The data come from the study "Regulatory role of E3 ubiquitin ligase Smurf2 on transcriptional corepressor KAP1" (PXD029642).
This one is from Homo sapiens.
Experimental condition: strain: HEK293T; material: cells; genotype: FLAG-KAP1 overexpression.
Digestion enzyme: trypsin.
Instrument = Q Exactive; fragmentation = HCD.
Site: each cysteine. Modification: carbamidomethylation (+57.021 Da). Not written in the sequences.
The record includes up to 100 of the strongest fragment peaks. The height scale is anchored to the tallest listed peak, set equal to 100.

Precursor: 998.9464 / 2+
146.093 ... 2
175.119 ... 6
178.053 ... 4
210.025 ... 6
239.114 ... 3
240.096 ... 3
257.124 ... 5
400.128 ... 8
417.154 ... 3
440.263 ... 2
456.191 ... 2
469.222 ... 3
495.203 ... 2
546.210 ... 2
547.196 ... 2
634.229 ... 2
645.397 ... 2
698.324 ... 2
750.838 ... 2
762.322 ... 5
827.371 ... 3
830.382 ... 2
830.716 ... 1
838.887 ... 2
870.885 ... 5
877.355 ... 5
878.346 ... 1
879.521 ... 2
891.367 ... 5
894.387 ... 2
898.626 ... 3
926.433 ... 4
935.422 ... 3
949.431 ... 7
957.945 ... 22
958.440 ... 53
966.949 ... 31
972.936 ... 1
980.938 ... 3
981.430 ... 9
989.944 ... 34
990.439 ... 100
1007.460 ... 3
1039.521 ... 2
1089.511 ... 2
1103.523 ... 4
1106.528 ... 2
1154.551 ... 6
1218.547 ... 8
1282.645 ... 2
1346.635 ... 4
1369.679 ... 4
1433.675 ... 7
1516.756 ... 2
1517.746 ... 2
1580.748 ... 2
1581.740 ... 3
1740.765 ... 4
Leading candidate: QQCFSKDIVENYFM[Dioxidation]R
Confidence: very likely, 90%
Formula: C86H129N23O28S2; Calculated mass: 1995.8819 Da; Precursor error: -1.8 ppm; Bond coverage: 11 of 14; From protein: Transcription intermediary factor 1-beta (TRIM28, Q13263); Residues: 122-136; Taxon: Homo sapiens; Precursor neutral mass: 1995.878 Da; Order not shown by the fragments: N11-F13
Peak labels: 990.439 y7 | 989.944 precursor-18^2 | 400.128 b3-17 | 1218.547 y9 | 1433.675 y11 | 175.119 y1 | 870.885 y13^2 | 891.367 y6 | 257.124 b2 | 877.355 b7-17 | 762.322 y5 | 1103.523 y8 | 1740.765 y13 | 1346.635 y10 | 417.154 b3 | 240.096 b2-17 | 1007.460 b8 | 239.114 b2-18 | 1581.740 y12 isotope | 1580.748 y12 | 1089.511 b9-17 | 894.387 b7 | 547.196 b4-17 | 634.229 b5-17 | 1106.528 b9 | 546.210 b4-18 | 830.382 b13^2